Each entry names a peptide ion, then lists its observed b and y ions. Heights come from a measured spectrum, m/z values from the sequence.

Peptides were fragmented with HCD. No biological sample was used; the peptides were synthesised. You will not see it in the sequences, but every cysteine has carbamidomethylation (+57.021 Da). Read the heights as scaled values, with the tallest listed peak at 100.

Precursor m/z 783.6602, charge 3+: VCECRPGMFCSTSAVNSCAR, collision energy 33
1212.510 30% "y11" | 1137.464 38% "b9" |
1125.453 90% "y19(2+)" | 1052.479 63% "y10" |
1045.437 89% "y18(2+)" | 990.395 37% "b8" |
980.916 52% "y17(2+)" | 965.447 53% "y9" |
864.399 89% "y8" | 777.367 59% "y7" |
706.330 100% "y6" | 705.281 19% "b5" |
649.251 14% "b10(2+)" | 607.262 81% "y5" |
569.236 15% "b9(2+)" | 493.219 23% "y4" |
260.106 28% "b2" | 246.156 14% "y2" |
175.119 29% "y1"

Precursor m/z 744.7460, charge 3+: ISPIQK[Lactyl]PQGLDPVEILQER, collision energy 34
1493.796 9% "y13" | 1268.684 15% "y11" |
1211.663 6% "y10" | 1134.652 4% "b10" |
1098.579 25% "y9" | 1021.568 7% "b9" |
983.552 100% "y8" | 886.499 18% "y7" |
787.431 71% "y6" | 747.402 10% "y13(2+)" |
739.435 20% "b6" | 658.388 24% "y5" |
545.304 19% "y4" | 539.319 24% "b5" |
492.280 10% "y8(2+)" | 432.220 9% "y3" |
411.260 10% "b4" | 304.162 6% "y2" |
298.176 17% "b3" | 201.123 17% "b2" |
175.119 22% "y1"

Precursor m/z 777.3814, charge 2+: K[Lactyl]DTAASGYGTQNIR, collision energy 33
1353.639 17% "y13" | 1238.612 40% "y12" |
1137.565 37% "y11" | 1066.528 78% "y10" |
995.490 100% "y9" | 908.458 52% "y8" |
851.437 18% "y7" | 703.326 1% "b7" |
688.374 33% "y6" | 677.323 1% "y13(2+)" |
646.304 1% "b6" | 631.352 6% "y5" |
559.272 6% "b5" | 530.305 6% "y4" |
488.235 8% "b4" | 417.198 41% "b3" |
402.246 5% "y3" | 352.167 1% "b7(2+)" |
316.150 33% "b2" | 288.203 4% "y2" |
175.119 10% "y1"

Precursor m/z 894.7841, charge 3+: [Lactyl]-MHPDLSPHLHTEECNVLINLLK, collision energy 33
1100.519 11% "b9" | 1009.030 8% "y17(2+)" |
987.435 12% "b8" | 753.324 15% "b6" |
713.492 8% "y6" | 666.292 8% "b5" |
619.293 4% "b10(2+)" | 600.408 12% "y5" |
553.208 10% "b4" | 550.763 4% "b9(2+)" |
494.221 14% "b8(2+)" | 487.324 29% "y4" |
373.281 9% "y3" | 341.128 100% "b2" |
260.197 21% "y2" | 187.144 15% "y3(2+)" |
147.113 32% "y1"

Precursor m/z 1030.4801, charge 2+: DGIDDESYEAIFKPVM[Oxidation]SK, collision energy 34
1415.724 13% "y12" | 1328.692 11% "y11" |
1165.629 15% "y10" | 1095.411 5% "b10" |
1036.586 25% "y9" | 1024.374 5% "b9" |
965.549 12% "y8" | 852.465 31% "y7" |
732.268 7% "b7" | 705.396 26% "y6" |
645.236 5% "b6" | 577.301 100% "y5" |
516.194 8% "b5" | 480.249 5% "y4" |
401.167 16% "b4" | 381.180 25% "y3" |
286.140 15% "b3" | 234.145 10% "y2" |
173.056 4% "b2" | 147.113 8% "y1"

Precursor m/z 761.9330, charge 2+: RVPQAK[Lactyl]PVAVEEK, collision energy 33
1376.753 42% "b12" | 1267.689 10% "y11" |
1247.711 81% "b11" | 1118.668 59% "b10" |
1019.600 67% "b9" | 971.541 4% "y8" |
948.562 40% "b8" | 849.494 3% "b7" |
771.425 35% "y7" | 752.441 100% "b6" |
674.372 2% "y6" | 634.348 6% "y11(2+)" |
624.359 3% "b11(2+)" | 575.304 26% "y5" |
559.838 10% "b10(2+)" | 552.325 12% "b5" |
510.303 38% "b9(2+)" | 504.266 21% "y4" |
481.288 8% "b4" | 474.785 28% "b8(2+)" |
425.251 16% "b7(2+)" | 405.198 30% "y3" |
376.724 30% "b6(2+)" | 276.155 54% "y2" |
256.177 13% "b2" | 147.113 40% "y1"

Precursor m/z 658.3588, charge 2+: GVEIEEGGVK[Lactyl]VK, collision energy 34
1159.620 17% "y10" | 1030.578 48% "y9" |
917.494 100% "y8" | 870.420 1% "b9" |
788.451 65% "y7" | 714.330 2% "b7" |
659.409 70% "y6" | 602.387 17% "y5" |
545.366 8% "y4" | 528.266 3% "b5" |
446.297 42% "y3" | 399.224 6% "b4" |
330.208 2% "y6(2+)" | 286.140 77% "b3" |
246.181 14% "y2" | 157.097 85% "b2" |
147.113 18% "y1"

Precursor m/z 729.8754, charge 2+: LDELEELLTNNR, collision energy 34
1101.590 11% "y9" | 988.506 39% "y8" |
859.463 27% "y7" | 730.421 75% "y6" |
729.330 100% "b6" | 617.337 26% "y5" |
504.252 21% "y4" | 471.245 3% "b4" |
403.205 11% "y3" | 358.161 31% "b3" |
229.118 32% "b2" | 175.119 46% "y1"

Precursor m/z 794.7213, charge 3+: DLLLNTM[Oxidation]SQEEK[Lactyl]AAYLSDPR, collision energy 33
1092.568 7% "y9" | 892.452 14% "y8" |
821.415 21% "y7" | 750.378 21% "y6" |
670.377 4% "b6" | 587.315 10% "y5" |
474.231 5% "y4" | 342.202 20% "b3" |
272.172 100% "y2" | 229.118 27% "b2" |
175.119 24% "y1"

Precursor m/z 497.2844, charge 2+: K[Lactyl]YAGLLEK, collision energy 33
847.456 1% "b7" | 793.445 56% "y7" |
718.413 2% "b6" | 630.382 100% "y6" |
605.329 6% "b5" | 559.345 26% "y5" |
502.324 5% "y4" | 492.245 4% "b4" |
435.224 17% "b3" | 389.239 24% "y3" |
364.187 15% "b2" | 276.155 29% "y2" |
147.113 25% "y1"

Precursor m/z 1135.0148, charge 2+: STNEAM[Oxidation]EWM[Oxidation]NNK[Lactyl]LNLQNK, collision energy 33
1619.785 17% "y12" | 1490.742 13% "y11" |
1157.627 41% "y9" | 1043.584 21% "y8" |
929.541 35% "y7" | 729.425 54% "y6" |
616.341 100% "y5" | 503.210 25% "b5" |
502.298 54% "y4" | 389.214 40% "y3" |
303.130 11% "b3" | 261.156 64% "y2" |
147.113 18% "y1"

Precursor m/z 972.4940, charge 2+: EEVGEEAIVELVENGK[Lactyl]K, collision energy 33
1685.896 4% "y15" | 1586.827 18% "y14" |
1529.806 6% "y13" | 1400.763 24% "y12" |
1271.721 39% "y11" | 1200.683 46% "y10" |
1087.599 100% "y9" | 1085.500 3% "b10" |
988.531 60% "y8" | 956.457 3% "b9" |
859.488 40% "y7" | 857.389 8% "b8" |
843.451 1% "y15(2+)" | 746.404 41% "y6" |
744.305 19% "b7" | 673.268 5% "b6" |
647.336 43% "y5" | 544.225 9% "b5" |
518.293 38% "y4" | 415.182 18% "b4" |
404.250 22% "y3" | 358.161 9% "b3" |
347.229 11% "y2" | 259.092 73% "b2" |
147.113 8% "y1"